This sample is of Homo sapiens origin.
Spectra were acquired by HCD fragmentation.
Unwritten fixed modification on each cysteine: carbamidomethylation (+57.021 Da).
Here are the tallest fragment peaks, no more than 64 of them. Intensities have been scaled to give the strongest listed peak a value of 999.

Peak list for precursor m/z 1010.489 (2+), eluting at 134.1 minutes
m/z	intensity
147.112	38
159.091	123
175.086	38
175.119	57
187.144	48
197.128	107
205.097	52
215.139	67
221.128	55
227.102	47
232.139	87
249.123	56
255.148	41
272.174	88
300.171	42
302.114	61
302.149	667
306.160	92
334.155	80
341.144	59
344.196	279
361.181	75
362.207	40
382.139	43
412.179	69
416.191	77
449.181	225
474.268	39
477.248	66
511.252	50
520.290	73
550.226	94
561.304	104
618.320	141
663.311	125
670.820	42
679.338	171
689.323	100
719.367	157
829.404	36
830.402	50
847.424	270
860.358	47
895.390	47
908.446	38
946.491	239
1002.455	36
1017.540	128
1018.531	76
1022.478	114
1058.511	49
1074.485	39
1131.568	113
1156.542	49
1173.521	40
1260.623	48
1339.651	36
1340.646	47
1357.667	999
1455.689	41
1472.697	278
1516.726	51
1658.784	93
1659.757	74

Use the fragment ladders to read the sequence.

Neutral mass 2018.963 Da (precursor m/z 1010.489, 2+).

y series from the C-terminal end, starting value H2O + H+ (19.018):
y1 175.119: +156.101 = R
y2 232.139: +57.020 = G
y3 361.181: +129.042 = E
y4 474.268: +113.087 = L/I
y5 561.304: +87.036 = S
y6 618.320: +57.016 = G
y7 719.367: +101.047 = T
y8 847.424: +128.057 = Q
y9 946.491: +99.067 = V
y10 1017.540: +71.049 = A
y11 1131.568: +114.028 = N
y12 1260.623: +129.055 = E
y13 1357.667: +97.044 = P
y14 1472.697: +115.030 = D
y15 1658.784: +186.087 = W
Remainder from the last y ion to MH+: 361.19 = a gap that this step does not resolve

Series: b; read from: N-terminus; start: a proton (1.007):
b2 215.139: +214.132 = a gap (could be L/I + T, in either order)
b3 362.207: +147.068 = F
b5 663.311: +301.104 = a gap (could be D + W, in either order)
b(n) 1074.485: +411.174 = a gap that this step does not resolve

From these steps alone: (214.132 Da)FWDPENAVQTGSLEGR. Each L may be isoleucine.

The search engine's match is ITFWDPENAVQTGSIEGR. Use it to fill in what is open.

IT accounts for the 214.132 gap (calc. 214.132).
Whole peptide: calculated 2018.970 Da, measured 2018.963.

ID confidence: high, 99%
Peak assignments: 159.091 [imm(W)] | 175.119 [y1] | 187.144 [a2] | 197.128 [b2-H2O] | 215.139 [b2] | 221.128 [int(TF-CO)] | 227.102 [int(PE)] | 232.139 [y2] | 249.123 [int(TF)] | 302.114 [int(WD)] | 306.160 [int(FW-CO)] | 334.155 [int(FW)] | 341.144 [int(PEN)] | 344.196 [b3-H2O] | 361.181 [y3] | 362.207 [b3] | 412.179 [int(PENA)] | 449.181 [int(FWD)] | 474.268 [y4] | 511.252 [int(PENAV)] | 550.226 [int(TFWD)] | 561.304 [y5] | 618.320 [y6] | 663.311 [b5] | 670.820 [y13-NH3(2+)] | 679.338 [y13(2+)] | 719.367 [y7] | 829.404 [y8-H2O] | 830.402 [y8-NH3] | 847.424 [y8] | 946.491 [y9] | 1017.540 [y10] | 1074.485 [b9] | 1131.568 [y11] | 1156.542 [b10-NH3] | 1260.623 [y12] | 1339.651 [y13-H2O] | 1340.646 [y13-NH3] | 1357.667 [y13] | 1472.697 [y14] | 1658.784 [y15]